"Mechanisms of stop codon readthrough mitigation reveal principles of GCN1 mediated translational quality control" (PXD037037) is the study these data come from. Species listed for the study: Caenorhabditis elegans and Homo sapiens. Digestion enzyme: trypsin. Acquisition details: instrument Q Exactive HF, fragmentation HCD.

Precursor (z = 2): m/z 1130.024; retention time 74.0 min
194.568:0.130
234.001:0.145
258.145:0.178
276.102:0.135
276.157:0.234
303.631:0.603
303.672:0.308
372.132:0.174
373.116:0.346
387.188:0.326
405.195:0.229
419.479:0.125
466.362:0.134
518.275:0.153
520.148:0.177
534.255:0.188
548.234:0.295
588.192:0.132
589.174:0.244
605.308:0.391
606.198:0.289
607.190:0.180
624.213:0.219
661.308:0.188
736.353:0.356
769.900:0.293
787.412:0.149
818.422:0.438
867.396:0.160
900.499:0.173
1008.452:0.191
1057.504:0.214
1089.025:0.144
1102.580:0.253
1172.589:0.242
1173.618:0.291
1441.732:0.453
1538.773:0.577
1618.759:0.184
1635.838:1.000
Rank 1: QM(ox)NM(ox)SPPPGNAGPVIMSIEEK
Match confidence: 99%
Theoretical neutral mass: 2258.0381 Da
Matched intensity: 65%
Cleavages seen: 11 of 20
Precursor neutral mass: 2258.033 Da
Ions assigned: 1635.838 y16, 1538.773 y15, 1441.732 y14, 818.422 y16^2+, 605.308 y5, 736.353 y6, 373.116 b3-NH3, 387.188 y3-H2O, 769.900 y15^2+, 1173.618 y11, 606.198 b5-H2O, 1102.580 y10, 276.157 y2, 405.195 y3, 624.213 b5, 1057.504 y20-NH3^2+, 607.190 b5-NH3, 258.145 y2-H2O, 520.148 b4-NH3, 372.132 b3-H2O, 518.275 y4, 276.102 b2